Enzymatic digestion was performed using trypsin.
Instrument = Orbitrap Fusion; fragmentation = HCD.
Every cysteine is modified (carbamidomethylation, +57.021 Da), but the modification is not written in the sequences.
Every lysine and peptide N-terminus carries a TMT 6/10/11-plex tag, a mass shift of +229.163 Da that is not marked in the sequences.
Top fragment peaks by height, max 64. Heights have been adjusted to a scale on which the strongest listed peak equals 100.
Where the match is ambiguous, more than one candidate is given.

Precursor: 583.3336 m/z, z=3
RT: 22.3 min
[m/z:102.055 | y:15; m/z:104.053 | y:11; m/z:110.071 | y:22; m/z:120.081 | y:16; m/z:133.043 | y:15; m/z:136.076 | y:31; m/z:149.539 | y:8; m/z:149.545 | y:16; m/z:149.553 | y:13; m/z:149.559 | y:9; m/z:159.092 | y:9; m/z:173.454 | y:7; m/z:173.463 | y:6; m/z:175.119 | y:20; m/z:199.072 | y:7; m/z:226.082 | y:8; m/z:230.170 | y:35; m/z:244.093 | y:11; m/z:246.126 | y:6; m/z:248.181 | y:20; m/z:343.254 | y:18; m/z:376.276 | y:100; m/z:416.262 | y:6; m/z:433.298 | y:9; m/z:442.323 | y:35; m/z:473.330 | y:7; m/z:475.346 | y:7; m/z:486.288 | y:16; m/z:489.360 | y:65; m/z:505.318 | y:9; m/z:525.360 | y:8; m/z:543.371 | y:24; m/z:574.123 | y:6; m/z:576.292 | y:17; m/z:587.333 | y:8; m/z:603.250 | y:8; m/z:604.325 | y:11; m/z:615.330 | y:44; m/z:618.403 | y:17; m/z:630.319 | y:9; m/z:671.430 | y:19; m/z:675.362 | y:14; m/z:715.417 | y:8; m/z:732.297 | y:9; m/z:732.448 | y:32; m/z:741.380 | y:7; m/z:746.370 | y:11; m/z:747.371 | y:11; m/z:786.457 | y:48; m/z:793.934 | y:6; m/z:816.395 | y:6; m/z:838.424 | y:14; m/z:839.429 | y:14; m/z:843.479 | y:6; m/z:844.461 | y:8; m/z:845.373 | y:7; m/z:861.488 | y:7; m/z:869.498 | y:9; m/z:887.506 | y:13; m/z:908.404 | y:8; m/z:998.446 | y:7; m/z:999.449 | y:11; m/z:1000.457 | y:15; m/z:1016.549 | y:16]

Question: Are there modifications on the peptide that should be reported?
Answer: No, none.

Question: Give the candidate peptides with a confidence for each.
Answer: LVTQDTENELK
Conf.: confident, 99%

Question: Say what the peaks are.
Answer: 376.276 y1 | 489.360 y2 | 618.403 y3 | 732.448 y4 | 861.488 y5 | 343.254 b1 | 442.323 b2 | 543.371 b3 | 671.430 b4 | 786.457 b5 | 887.506 b6 | 1016.549 b7 | 715.417 y4-17 | 843.479 y5-18 | 844.461 y5-17 | 525.360 b3-18 | 869.498 b6-18 | 244.093 QD internal | 102.055 imm(E) | 230.170 cleaved tag

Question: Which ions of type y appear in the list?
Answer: y1, y2, y3, y4 and y5.

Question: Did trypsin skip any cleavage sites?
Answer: None were missed.